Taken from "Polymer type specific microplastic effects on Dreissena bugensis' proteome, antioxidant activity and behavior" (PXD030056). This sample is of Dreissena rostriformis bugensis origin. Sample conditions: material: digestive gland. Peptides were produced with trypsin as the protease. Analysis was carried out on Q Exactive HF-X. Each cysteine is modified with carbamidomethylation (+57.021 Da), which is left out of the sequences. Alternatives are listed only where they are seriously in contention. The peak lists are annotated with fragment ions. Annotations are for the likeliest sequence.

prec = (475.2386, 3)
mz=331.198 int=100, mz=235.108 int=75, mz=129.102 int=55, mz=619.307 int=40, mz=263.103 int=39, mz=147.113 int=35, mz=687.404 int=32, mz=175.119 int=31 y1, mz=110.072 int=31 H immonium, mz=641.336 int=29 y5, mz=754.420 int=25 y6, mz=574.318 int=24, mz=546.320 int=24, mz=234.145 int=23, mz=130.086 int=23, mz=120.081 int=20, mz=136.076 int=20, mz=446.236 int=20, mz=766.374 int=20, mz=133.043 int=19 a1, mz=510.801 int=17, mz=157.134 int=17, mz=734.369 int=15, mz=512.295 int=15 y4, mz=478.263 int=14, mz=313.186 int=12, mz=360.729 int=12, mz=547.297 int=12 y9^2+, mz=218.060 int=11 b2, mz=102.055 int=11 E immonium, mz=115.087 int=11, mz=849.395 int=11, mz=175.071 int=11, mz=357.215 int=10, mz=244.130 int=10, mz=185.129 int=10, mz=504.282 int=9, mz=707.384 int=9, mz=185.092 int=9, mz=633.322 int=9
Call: CGITTHIEISHR 99%
Mods: only the fixed ones
Formula: C59H98N20O19S
Precursor error: -6.9 ppm
Intensity explained: 20%
Termini: one end was not made by the enzyme
Residues whose order the peaks leave open: C1-G2, T4-H6, I9-H11